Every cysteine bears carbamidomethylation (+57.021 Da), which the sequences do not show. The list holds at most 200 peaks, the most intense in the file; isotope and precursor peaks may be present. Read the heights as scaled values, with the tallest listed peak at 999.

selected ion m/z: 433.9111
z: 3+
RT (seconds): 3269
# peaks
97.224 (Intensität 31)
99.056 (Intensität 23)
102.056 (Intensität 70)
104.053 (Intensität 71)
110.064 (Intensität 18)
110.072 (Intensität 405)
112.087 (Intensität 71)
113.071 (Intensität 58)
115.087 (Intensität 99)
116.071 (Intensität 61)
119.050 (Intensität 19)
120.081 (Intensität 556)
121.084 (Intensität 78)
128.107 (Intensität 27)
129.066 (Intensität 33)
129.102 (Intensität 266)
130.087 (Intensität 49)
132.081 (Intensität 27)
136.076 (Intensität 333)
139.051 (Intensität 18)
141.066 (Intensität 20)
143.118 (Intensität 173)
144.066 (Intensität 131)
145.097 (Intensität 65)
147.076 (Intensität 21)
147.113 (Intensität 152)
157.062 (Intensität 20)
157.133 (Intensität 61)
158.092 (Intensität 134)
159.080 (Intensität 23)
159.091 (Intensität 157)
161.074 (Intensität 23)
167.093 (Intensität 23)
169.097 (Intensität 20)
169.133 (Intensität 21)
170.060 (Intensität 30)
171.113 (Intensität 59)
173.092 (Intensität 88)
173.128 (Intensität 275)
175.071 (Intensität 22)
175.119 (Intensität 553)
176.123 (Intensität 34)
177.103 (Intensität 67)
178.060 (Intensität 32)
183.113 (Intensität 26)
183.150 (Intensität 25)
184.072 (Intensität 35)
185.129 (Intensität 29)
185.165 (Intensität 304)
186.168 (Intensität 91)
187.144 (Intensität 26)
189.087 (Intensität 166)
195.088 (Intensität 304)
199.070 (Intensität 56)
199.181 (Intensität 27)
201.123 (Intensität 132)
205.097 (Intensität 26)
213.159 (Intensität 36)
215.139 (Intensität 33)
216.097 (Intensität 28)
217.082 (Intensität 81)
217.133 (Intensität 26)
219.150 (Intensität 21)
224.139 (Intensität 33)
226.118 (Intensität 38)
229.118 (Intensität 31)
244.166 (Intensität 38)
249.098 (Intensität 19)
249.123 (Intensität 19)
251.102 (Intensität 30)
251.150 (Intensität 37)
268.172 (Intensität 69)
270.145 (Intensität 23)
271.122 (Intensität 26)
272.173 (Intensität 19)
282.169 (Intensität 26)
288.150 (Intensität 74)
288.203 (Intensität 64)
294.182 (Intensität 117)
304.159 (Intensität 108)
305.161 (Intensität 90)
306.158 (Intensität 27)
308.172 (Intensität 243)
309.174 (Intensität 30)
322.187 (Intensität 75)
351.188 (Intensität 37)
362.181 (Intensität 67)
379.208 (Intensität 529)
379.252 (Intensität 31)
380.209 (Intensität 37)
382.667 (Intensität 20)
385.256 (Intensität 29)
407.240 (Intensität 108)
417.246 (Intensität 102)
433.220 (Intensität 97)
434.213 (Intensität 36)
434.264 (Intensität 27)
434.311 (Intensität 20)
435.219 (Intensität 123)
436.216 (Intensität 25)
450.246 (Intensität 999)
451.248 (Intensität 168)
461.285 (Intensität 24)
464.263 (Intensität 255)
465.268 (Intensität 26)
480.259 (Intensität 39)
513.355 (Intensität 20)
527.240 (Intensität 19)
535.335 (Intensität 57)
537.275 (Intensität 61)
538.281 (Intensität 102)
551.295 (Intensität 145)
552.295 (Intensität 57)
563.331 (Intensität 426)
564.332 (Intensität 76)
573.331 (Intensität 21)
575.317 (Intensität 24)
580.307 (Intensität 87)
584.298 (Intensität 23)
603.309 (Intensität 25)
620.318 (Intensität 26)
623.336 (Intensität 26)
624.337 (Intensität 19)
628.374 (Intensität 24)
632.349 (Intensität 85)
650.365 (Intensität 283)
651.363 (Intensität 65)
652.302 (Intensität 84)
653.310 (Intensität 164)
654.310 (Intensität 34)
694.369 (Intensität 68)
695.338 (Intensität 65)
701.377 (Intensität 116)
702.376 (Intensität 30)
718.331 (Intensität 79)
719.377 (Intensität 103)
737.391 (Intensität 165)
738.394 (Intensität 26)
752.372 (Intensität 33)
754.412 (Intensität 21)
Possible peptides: {"GHLVGVSSLAGFR": "99%"}
Modifications: none
Calculated monoisotopic mass: 1298.7095 Da
Precursor mass error: +1.5 ppm
Share of listed intensity explained: 57%
Source protein: Uncharacterized oxidoreductase MXAN_5909 (MXAN_5909, P25970)
Species: Myxococcus xanthus
Assignments: H immonium = 110.072, R-NH3 immonium = 112.087, F immonium = 120.081, F immonium iso1 = 121.084, int(AG) = 129.066, int(SS-CO) = 147.076, int(SS-H2O) = 157.062, int(LA-CO) = 157.133, y1-NH3 = 158.092, a2 = 167.093, int(SL-CO) = 173.128, int(SS) = 175.071, y1 = 175.119, y1 iso1 = 176.123, int(GF-CO) = 177.103, int(SL-H2O) = 183.113, int(LA) = 185.129, int(LV-CO) = 185.165, int(LV-CO) iso1 = 186.168, b2 = 195.088, int(SL) = 201.123, int(GF) = 205.097, int(LV) = 213.159, int(HL) = 251.150, b6^2+ = 282.169, b3 = 308.172, b3 iso1 = 309.174, y2 = 322.187, y3-NH3 = 362.181, y3 = 379.208, y3 iso1 = 380.209, b4 = 407.240, y4 = 450.246, y4 iso1 = 451.248, b5 = 464.263, b5 iso1 = 465.268, a6 = 535.335, b6 = 563.331, b6 iso1 = 564.332, b7-H2O = 632.349, b7 = 650.365, b7 iso1 = 651.363, b8-H2O = 719.377, b8 = 737.391, b8 iso1 = 738.394

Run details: Sample from Myxococcus xanthus DK 1622. Experimental condition: strain: DK1622 derivative. The enzyme used for digestion was trypsin. Data were collected on Q Exactive.